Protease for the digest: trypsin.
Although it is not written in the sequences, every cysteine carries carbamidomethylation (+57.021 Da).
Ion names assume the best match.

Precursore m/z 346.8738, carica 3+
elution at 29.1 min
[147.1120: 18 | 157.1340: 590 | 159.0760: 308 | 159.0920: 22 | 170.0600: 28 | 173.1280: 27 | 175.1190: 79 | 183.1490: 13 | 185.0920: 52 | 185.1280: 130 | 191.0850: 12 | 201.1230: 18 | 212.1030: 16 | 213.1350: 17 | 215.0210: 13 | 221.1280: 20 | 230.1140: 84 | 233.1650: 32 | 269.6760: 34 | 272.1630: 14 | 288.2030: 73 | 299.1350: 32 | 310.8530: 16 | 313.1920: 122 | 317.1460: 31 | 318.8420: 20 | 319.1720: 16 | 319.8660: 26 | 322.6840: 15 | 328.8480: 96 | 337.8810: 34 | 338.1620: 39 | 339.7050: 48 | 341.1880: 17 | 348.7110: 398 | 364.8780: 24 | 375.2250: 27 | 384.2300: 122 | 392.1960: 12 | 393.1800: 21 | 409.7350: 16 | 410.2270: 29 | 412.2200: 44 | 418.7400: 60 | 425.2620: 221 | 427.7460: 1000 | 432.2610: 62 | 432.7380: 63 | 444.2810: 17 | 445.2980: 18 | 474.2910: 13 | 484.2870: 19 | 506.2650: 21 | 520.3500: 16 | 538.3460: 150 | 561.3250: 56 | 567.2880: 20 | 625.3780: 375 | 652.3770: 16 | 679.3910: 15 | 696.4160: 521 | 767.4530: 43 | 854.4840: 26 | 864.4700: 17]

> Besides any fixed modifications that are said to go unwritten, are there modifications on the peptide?
No, none.

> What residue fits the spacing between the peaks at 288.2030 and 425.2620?
The two peaks differ by 137.0590; this matches histidine (H), residue mass 137.0589.

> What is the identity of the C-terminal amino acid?
R, arginine.

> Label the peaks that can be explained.
175.1190 = y1 | 288.2030 = y2 | 425.2620 = y3 | 213.1350 = y3++ | 538.3460 = y4 | 269.6760 = y4++ | 625.3780 = y5 | 313.1920 = y5++ | 696.4160 = y6 | 348.7110 = y6++ | 767.4530 = y7 | 384.2300 = y7++ | 854.4840 = y8 | 427.7460 = y8++ | 484.2870 = y9++ | 185.1280 = b2 | 272.1630 = b3 | 679.3910 = y6-NH3 | 339.7050 = y6-H2O++ | 375.2250 = y7-H2O++ | 418.7400 = y8-H2O++ | 157.1340 = a2 | 159.0760 = SA internal | 173.1280 = IS-CO internal | 201.1230 = IS internal | 212.1030 = SAA-H2O internal | 230.1140 = SAA internal | 317.1460 = SAAS internal

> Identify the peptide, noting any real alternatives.
AISAASLHLR (confidence 0.99)

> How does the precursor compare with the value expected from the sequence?
Referenced to the computed m/z of 346.8733, the error is +1.3 ppm.

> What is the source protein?
Pre-mRNA processing splicing factor PRP8 (PRP8, A0A125YYU2), residues 2279 to 2288.

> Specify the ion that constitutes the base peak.
The identity of the m/z 427.7460 peak is y8++: the last 8 residues (SAASLHLR), charge 2+.

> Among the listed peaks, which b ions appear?
b2 and b3.